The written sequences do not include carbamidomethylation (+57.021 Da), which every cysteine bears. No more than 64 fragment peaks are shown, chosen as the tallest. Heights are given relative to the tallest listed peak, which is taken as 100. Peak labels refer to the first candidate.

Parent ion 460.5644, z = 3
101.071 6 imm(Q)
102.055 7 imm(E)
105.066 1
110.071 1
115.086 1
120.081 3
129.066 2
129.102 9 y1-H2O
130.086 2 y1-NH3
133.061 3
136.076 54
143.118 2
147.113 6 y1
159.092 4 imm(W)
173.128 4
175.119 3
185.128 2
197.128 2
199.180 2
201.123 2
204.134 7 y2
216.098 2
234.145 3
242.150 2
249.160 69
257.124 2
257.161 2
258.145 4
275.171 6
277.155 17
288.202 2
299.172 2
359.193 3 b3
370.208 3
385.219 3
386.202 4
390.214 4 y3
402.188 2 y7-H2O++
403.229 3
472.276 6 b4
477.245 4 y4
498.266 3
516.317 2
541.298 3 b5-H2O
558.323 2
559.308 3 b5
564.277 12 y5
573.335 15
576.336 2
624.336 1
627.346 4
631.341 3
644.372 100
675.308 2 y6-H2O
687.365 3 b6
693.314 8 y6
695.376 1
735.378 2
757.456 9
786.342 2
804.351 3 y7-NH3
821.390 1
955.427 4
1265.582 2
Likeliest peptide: KTELSQESSWGK
Chance of being right: 0.99
Modified residues: none
Formula: C59H94N16O22
Matched intensity: 21%
Bonds covered: 9 of 11
Neutral mass: 1378.671 Da
Residues the ladder does not order: K1-E3

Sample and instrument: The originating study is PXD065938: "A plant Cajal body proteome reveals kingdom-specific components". Sample: Nicotiana benthamiana. Experimental condition: material: leaf nuclear fractions and isolated Cajal bodies; extract: fluorescence-activated sorted nuclei and particles, crosslink reversed; method: label-free, Orbitrap Exploris 480, top20 HCD; pooled peak list. Digestion enzyme: trypsin. The software merged each recognised isotope cluster into one peak at charge 1.